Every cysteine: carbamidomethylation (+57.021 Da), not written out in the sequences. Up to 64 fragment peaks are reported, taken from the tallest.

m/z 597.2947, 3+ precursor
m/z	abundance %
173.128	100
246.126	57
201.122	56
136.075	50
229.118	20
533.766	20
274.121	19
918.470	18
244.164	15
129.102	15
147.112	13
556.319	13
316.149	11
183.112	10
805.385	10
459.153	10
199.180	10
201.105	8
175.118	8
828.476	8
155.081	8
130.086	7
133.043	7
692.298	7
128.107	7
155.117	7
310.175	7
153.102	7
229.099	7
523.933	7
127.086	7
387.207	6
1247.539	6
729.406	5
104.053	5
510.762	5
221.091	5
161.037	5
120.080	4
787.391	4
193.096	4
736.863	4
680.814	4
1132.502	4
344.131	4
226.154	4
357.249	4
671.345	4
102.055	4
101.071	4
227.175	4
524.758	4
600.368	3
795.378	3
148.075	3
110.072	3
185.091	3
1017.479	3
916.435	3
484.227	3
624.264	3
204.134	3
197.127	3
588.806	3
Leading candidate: YGPMDDPSVVEKDLPK, 99%
Modified residues: none | Formula: C79H124N18O27S | Intensity explained: 28% | Bond coverage: 10 of 15 | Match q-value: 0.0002 | Protein's organism: Salmo salar | Neutral mass: 1788.862 Da | Order not fixed by the main ion series: Y1-G2, P7-V9, K12-D13
Assigned peaks:
  102.06 Imm-E
  104.05 Imm-M
  129.10 y1-H2O
  130.09 y1-NH3
  136.08 Imm-Y
  147.11 y1
  193.10 a2
  221.09 b2
  226.15 y2-H2O
  244.16 y2
  357.25 y3
  459.15 internal PMDD
  523.93 y14³⁺
  556.32 y10²⁺
  600.37 y5
  671.35 y12²⁺
  729.41 y6
  736.86 y13²⁺
  805.39 y15-NH3²⁺
  828.48 y7

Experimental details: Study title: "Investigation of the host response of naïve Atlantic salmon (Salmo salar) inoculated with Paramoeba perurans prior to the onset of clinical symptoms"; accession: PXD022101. The material is from Salmo salar. Sample details: material: blood serum. Digestion: trypsin. Acquisition details: instrument Q Exactive, fragmentation HCD.